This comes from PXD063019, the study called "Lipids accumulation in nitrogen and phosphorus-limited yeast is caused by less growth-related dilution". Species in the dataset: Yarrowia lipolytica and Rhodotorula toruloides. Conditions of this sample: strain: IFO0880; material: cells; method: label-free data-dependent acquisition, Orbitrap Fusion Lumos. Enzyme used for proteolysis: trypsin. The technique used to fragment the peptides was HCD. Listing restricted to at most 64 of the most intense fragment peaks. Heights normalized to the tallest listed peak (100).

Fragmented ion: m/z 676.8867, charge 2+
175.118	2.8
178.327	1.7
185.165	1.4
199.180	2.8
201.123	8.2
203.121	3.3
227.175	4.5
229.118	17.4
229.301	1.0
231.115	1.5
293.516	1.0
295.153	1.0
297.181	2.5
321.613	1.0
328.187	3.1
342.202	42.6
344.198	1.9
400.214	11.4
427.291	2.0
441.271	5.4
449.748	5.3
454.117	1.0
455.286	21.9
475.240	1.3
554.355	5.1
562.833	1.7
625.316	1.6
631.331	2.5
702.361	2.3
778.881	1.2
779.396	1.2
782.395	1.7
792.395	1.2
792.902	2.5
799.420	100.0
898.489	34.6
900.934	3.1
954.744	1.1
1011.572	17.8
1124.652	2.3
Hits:
1) DLLIVPAGVYHR | confident, 99%
Modified residues: none
Formula: C63H101N17O16
Monoisotopic mass: 1351.7612 Da
Mass error: -1.8 ppm
Share of listed intensity explained: 89%
Bond coverage: 8 of 11
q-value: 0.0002
Precursor neutral mass: 1351.759 Da
Order taken from the database: D1-L2, G8-V9, Y10-H11
Assigned peaks:
175.118	2.8 y1
178.327	1.7 ?
185.165	1.4 ?
199.180	2.8 internal LL-28
201.123	8.2 a2
203.121	3.3 ?
227.175	4.5 internal LL
229.118	17.4 b2
229.301	1.0 ?
231.115	1.5 ?
293.516	1.0 ?
295.153	1.0 y2-17
297.181	2.5 ?
321.613	1.0 ?
328.187	3.1 ?
342.202	42.6 b3
344.198	1.9 ?
400.214	11.4 y7(2+)
427.291	2.0 a4
441.271	5.4 ?
449.748	5.3 y8(2+)
454.117	1.0 ?
455.286	21.9 b4
475.240	1.3 y3
554.355	5.1 b5
562.833	1.7 y10(2+)
625.316	1.6 ?
631.331	2.5 y5
702.361	2.3 y6
778.881	1.2 ?
779.396	1.2 ?
782.395	1.7 y7-17
792.395	1.2 ?
792.902	2.5 ?
799.420	100.0 y7
898.489	34.6 y8
900.934	3.1 ?
954.744	1.1 ?
1011.572	17.8 y9
1124.652	2.3 y10